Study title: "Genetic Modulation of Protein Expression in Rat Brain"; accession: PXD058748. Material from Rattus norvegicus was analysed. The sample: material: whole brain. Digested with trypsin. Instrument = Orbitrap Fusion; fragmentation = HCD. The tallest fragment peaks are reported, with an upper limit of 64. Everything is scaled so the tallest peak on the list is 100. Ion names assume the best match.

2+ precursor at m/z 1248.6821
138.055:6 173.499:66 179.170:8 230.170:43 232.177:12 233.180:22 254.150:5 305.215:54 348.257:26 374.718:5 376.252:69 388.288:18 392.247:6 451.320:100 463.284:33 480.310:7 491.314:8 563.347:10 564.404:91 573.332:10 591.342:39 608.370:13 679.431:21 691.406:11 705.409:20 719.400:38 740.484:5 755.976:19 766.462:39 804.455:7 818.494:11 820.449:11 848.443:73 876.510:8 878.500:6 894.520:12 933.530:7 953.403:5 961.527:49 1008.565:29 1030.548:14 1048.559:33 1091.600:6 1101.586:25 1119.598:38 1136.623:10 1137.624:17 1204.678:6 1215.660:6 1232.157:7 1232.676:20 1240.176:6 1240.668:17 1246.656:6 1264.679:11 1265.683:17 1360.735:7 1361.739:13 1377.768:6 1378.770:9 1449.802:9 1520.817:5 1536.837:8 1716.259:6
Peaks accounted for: {"y1 +K(tmtpro)": 451.32, "y2 +L": 564.40, "y3 +D": 679.43, "y4 +S": 766.46, "y5 +Q": 894.52, "y6 +N": 1008.57, "y7 +Q": 1136.62, "y8 +Q": 1264.68, "y9 +L": 1377.77, "b1 +(tmtpro)-A": 376.25, "b2 +S": 463.28, "b3 +Q": 591.34, "b4 +Q": 719.40, "b5 +E": 848.44, "b6 +L": 961.53, "b7 +S": 1048.56, "b8 +A": 1119.60, "b9 +L": 1232.68, "b10 +Q": 1360.74, "y5-H2O": 876.51, "b3-H2O": 573.33, "b7-H2O": 1030.55, "b8-H2O": 1101.59, "b9-NH3": 1215.66, "a1": 348.26, "a3": 563.35, "a4": 691.41, "a5": 820.45, "a6": 933.53, "a8": 1091.60, "a9": 1204.68, "p-NH3 2+": 1240.18, "intact tag": 305.22, "p-NH3 2+ iso1": 1240.67, "y9 iso1": 1378.77}
Possible identities:
  (tmtpro)-ASQQELSALQQNQSDLK(tmtpro) (high, 99%)
Modified residues: a TMTpro tag on the N-terminus and a TMTpro tag on K17; Molecular formula: C93[13C]14H180N26[15N]4O37; Calculated monoisotopic mass: 2495.3477 Da; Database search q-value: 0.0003; Stretches of unproven order: none